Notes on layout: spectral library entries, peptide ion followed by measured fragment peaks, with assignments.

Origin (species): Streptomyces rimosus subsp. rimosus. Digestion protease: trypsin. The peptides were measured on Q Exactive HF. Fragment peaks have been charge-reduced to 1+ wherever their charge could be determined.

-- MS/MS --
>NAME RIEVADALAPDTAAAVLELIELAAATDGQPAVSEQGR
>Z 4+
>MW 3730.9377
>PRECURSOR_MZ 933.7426
296.13 Th / 11 internal PDT-H2O,
300.15 Th / 4 internal EVA,
314.13 Th / 8 internal PDT,
356.22 Th / 5 internal LEL,
360.20 Th / 6 y3+,
367.16 Th / 4,
385.17 Th / 4 internal APDT,
456.21 Th / 7 internal PDTAA,
489.24 Th / 3 y4+,
527.25 Th / 9 internal PDTAAA,
547.29 Th / 5,
576.28 Th / 28 y5+,
626.32 Th / 5,
653.35 Th / 11 b13-H2O++,
660.37 Th / 4,
675.35 Th / 10 y6+,
684.37 Th / 18 b6+,
721.40 Th / 4,
731.41 Th / 7,
740.42 Th / 4,
746.38 Th / 7 y7+,
755.41 Th / 35 b7+,
769.47 Th / 9,
778.44 Th / 10,
802.45 Th / 6,
826.42 Th / 5 y8-NH3+,
835.47 Th / 12,
839.48 Th / 5,
840.50 Th / 5 a8+,
843.43 Th / 100 y8+,
868.49 Th / 32 b8+,
873.48 Th / 5,
882.55 Th / 5,
911.54 Th / 13 a9+,
930.51 Th / 9,
939.53 Th / 99 b9+,
971.49 Th / 6 y9+,
981.53 Th / 9,
988.56 Th / 10,
1012.50 Th / 7,
1028.52 Th / 30 y10+,
1035.55 Th / 4,
1045.55 Th / 16,
1125.58 Th / 4 y22-NH3++,
1132.60 Th / 40,
1143.54 Th / 11 y11+,
1144.57 Th / 9,
1145.59 Th / 6,
1151.61 Th / 5 b11+,
1156.57 Th / 5,
1223.66 Th / 8,
1226.58 Th / 4 y12-H2O+,
1244.59 Th / 31 y12+,
1252.66 Th / 12 b12+,
1315.63 Th / 21 y13+,
1323.70 Th / 12 b13+,
1386.67 Th / 21 y14+,
1394.73 Th / 23 b14+,
1439.70 Th / 4 y15-H2O+,
1457.71 Th / 14 y15+,
1465.77 Th / 24 b15+,
1564.84 Th / 17 b16+,
1570.78 Th / 5 y16+,
1806.97 Th / 9 b18+
Assignment confidence: 99%

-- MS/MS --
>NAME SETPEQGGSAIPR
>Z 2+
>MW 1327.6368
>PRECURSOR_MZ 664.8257
101.07 Th / 3 imm. Q,
102.06 Th / 3 imm. E,
110.07 Th / 3,
112.09 Th / 3 imm. R-NH3,
120.08 Th / 7,
129.10 Th / 7,
130.09 Th / 3,
143.08 Th / 3,
147.09 Th / 17,
147.11 Th / 6,
158.09 Th / 3 y1-NH3+,
171.11 Th / 3 internal TP-CO,
175.12 Th / 19 y1+,
189.09 Th / 13 a2+,
191.09 Th / 3,
199.11 Th / 12 internal TP,
200.10 Th / 3,
217.08 Th / 34 b2+,
227.10 Th / 17 internal PE,
245.13 Th / 7,
255.15 Th / 4 y2-NH3+,
258.11 Th / 4 internal EQ,
260.14 Th / 3,
260.20 Th / 5,
272.17 Th / 23 y2+,
290.15 Th / 19,
300.12 Th / 2 b3-H2O+,
310.14 Th / 4,
318.13 Th / 8 b3+,
355.16 Th / 11 internal PEQ,
358.21 Th / 5,
359.10 Th / 7,
375.24 Th / 4,
377.18 Th / 4,
385.26 Th / 3 y3+,
403.24 Th / 3,
405.18 Th / 4,
456.29 Th / 3 y4+,
480.25 Th / 4,
490.27 Th / 3,
497.27 Th / 3 y10-H2O++,
505.28 Th / 3,
518.26 Th / 2,
543.33 Th / 3 y5+,
547.78 Th / 4 y11-H2O++,
548.29 Th / 5 y11-H2O++ isotope,
600.35 Th / 9 y6+,
646.37 Th / 8,
647.36 Th / 10,
657.37 Th / 40 y7+,
704.40 Th / 2,
743.41 Th / 3,
767.42 Th / 5 y8-H2O+,
768.40 Th / 6 y8-NH3+,
785.43 Th / 36 y8+,
912.44 Th / 21,
914.47 Th / 18 y9+,
929.48 Th / 4,
994.50 Th / 7 y10-NH3+,
1011.53 Th / 100 y10+,
1057.53 Th / 3,
1068.48 Th / 4,
1112.57 Th / 17 y11+,
1124.46 Th / 2
Assignment confidence: 99%

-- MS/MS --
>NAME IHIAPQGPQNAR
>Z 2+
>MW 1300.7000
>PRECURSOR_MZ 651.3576
101.07 Th / 2 imm. Q,
110.07 Th / 18 imm. H,
120.08 Th / 2,
129.10 Th / 8,
130.09 Th / 2,
132.08 Th / 5,
133.04 Th / 2,
136.08 Th / 3,
138.07 Th / 2,
147.11 Th / 5,
166.06 Th / 30,
175.12 Th / 9 y1+,
178.13 Th / 2,
187.07 Th / 2,
191.08 Th / 4,
195.09 Th / 2,
207.16 Th / 2,
223.16 Th / 17 a2+,
226.08 Th / 2,
226.12 Th / 3 internal PQ,
234.12 Th / 19,
240.14 Th / 2,
241.08 Th / 3,
243.11 Th / 6 internal QN,
244.13 Th / 5,
245.13 Th / 2,
247.14 Th / 4,
251.15 Th / 100 b2+,
279.15 Th / 2,
304.18 Th / 4,
314.15 Th / 3 internal QNA,
322.19 Th / 5 internal HIA,
350.18 Th / 10,
355.16 Th / 2,
360.10 Th / 4,
364.24 Th / 43 b3+,
373.17 Th / 6,
404.74 Th / 5,
407.19 Th / 6,
435.27 Th / 10 b4+,
442.19 Th / 4,
479.75 Th / 2,
488.20 Th / 4,
585.31 Th / 4 y5+,
587.32 Th / 4,
623.27 Th / 3,
633.33 Th / 2,
634.32 Th / 5,
706.33 Th / 2,
753.36 Th / 2,
761.86 Th / 2,
770.37 Th / 6,
775.37 Th / 3,
808.47 Th / 2,
834.88 Th / 3,
850.42 Th / 5 y8-NH3+,
867.45 Th / 84 y8+,
938.48 Th / 68 y9+,
978.57 Th / 2,
1051.57 Th / 63 y10+,
1058.55 Th / 4,
1188.63 Th / 12 y11+,
1283.67 Th / 7,
1300.66 Th / 42
Assignment confidence: 99%

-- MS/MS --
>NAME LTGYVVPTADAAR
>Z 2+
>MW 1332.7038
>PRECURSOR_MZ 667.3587
110.07 Th / 7,
129.10 Th / 2,
136.08 Th / 10 imm. Y,
142.12 Th / 3,
147.11 Th / 2,
152.11 Th / 2,
159.08 Th / 1 internal TG,
159.09 Th / 3,
169.13 Th / 2,
175.12 Th / 7 y1+,
187.14 Th / 10 a2+,
193.10 Th / 3 internal GY-CO,
197.13 Th / 4 b2-H2O+,
204.13 Th / 2,
209.10 Th / 2,
215.14 Th / 11 b2+,
221.09 Th / 5 internal GY,
254.15 Th / 12 b3-H2O+,
263.14 Th / 2 internal YV,
272.16 Th / 4 b3+,
294.15 Th / 2 y6-NH3++,
302.11 Th / 3,
317.19 Th / 14 y3+,
320.17 Th / 11,
322.14 Th / 17 internal TGY,
331.20 Th / 1,
348.17 Th / 15,
349.17 Th / 15,
376.19 Th / 2,
385.17 Th / 2 internal PTAD,
389.22 Th / 2,
390.20 Th / 2,
393.21 Th / 6,
403.20 Th / 2,
407.23 Th / 13 a4+,
419.23 Th / 1 internal GYVV,
421.21 Th / 13 internal TGYV,
435.22 Th / 4 b4+,
456.20 Th / 2,
457.20 Th / 3,
489.27 Th / 4,
492.28 Th / 2,
503.26 Th / 2 y5+,
506.30 Th / 4,
507.25 Th / 5,
516.28 Th / 3 b5-H2O+,
520.28 Th / 4,
534.30 Th / 3,
535.25 Th / 7,
588.34 Th / 1,
604.31 Th / 2 y6+,
615.35 Th / 2 b6-H2O+,
650.27 Th / 3,
657.34 Th / 1,
683.35 Th / 2 y7-H2O+,
684.33 Th / 4 y7-NH3+,
701.36 Th / 100 y7+,
783.40 Th / 2 y8-NH3+,
800.43 Th / 41 y8+,
899.50 Th / 30 y9+,
1062.56 Th / 3 y10+,
1075.58 Th / 2,
1119.58 Th / 21 y11+,
1220.63 Th / 3 y12+
Assignment confidence: 99%

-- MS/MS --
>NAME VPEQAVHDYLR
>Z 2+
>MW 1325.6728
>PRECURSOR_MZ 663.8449
101.07 Th / 7 imm. Q,
102.06 Th / 4 imm. E,
104.05 Th / 9,
110.07 Th / 14 imm. H,
115.09 Th / 4,
120.08 Th / 5,
129.10 Th / 28,
136.08 Th / 5 imm. Y,
141.10 Th / 4,
143.12 Th / 6,
147.11 Th / 6,
169.10 Th / 6,
169.13 Th / 10 a2+,
175.12 Th / 17 y1+,
191.09 Th / 4,
197.13 Th / 9 b2+,
199.11 Th / 12 internal PE-CO,
201.09 Th / 5,
218.15 Th / 4,
226.12 Th / 8,
227.10 Th / 28 internal PE,
233.13 Th / 7,
258.11 Th / 12 internal EQ,
261.12 Th / 4,
266.12 Th / 6,
277.12 Th / 11,
294.18 Th / 11,
298.14 Th / 6,
304.13 Th / 6,
316.15 Th / 51,
326.17 Th / 6 b3+,
343.20 Th / 7,
355.16 Th / 20 internal PEQ,
371.19 Th / 4,
387.19 Th / 10,
408.16 Th / 4,
426.20 Th / 14 internal PEQA,
451.27 Th / 16 y3+,
454.23 Th / 6 b4+,
492.26 Th / 5 y8-H2O++,
497.27 Th / 6 a5+,
525.27 Th / 9 b5+,
565.78 Th / 6 y9++,
566.29 Th / 12 y4+,
635.30 Th / 6,
646.36 Th / 8,
703.35 Th / 33 y5+,
748.38 Th / 5,
780.47 Th / 13,
801.43 Th / 18,
802.42 Th / 30 y6+,
831.42 Th / 4,
873.46 Th / 26 y7+,
984.49 Th / 19 y8-NH3+,
1001.52 Th / 28 y8+,
1112.55 Th / 10 y9-H2O+,
1130.56 Th / 25 y9+,
1155.53 Th / 10,
1186.67 Th / 21,
1191.58 Th / 6,
1210.59 Th / 10 y10-NH3+,
1227.61 Th / 100 y10+,
1261.65 Th / 5,
1308.66 Th / 4
Assignment confidence: 99%